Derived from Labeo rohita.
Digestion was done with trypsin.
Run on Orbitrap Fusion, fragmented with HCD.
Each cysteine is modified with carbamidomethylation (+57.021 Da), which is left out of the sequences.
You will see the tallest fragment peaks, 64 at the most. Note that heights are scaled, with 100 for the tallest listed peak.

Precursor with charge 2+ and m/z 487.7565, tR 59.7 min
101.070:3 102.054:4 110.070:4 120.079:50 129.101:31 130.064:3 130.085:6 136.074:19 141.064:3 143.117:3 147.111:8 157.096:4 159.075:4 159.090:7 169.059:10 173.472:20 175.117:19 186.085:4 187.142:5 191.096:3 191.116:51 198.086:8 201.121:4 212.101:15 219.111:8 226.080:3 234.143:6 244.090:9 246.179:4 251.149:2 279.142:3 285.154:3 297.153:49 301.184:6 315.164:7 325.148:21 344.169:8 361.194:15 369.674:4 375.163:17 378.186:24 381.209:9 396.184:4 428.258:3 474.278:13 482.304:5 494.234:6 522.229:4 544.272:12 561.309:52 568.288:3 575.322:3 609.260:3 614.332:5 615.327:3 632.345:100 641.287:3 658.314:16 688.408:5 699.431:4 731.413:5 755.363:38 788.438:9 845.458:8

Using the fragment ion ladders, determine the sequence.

The precursor at m/z 487.7565, charge 2+, has a neutral mass of 973.498 Da.

y series, read from the C-terminus, beginning at water plus a proton (19.018):
y1 175.117: +156.099 = R
y2 361.194: +186.077 = W
y3 474.278: +113.084 = L/I
y4 561.309: +87.031 = S
y5 632.345: +71.036 = A
y6 731.413: +99.068 = V
y7 788.438: +57.025 = G
y8 845.458: +57.020 = G
MH+ - last y ion: 129.05 = E

With a calculated mass of 973.498 Da, EGGVASLWR is the matched peptide. The masses do not tell L from I, so that choice is not read from the ladders.

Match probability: 99%
Marked peaks:
y1: 175.117
y2: 361.194
y3: 474.278
y4: 561.309
y5: 632.345
y6: 731.413
y7: 788.438
y8: 845.458
b3: 244.090
y2-NH3: 344.169
y5-H2O: 614.332
b2-H2O: 169.059
b3-H2O: 226.080
b4-H2O: 325.148
b5-H2O: 396.184
a1: 102.054
a2: 159.075
int(GGVA): 285.154
int(GVAS): 315.164
imm W: 159.090
Likely co-fragmented peptide: AFPNYFSK [z=2] - y1 147.111, b2 219.111, y2 234.143, y3 381.209, y4 544.272, y5 658.314, y6 755.363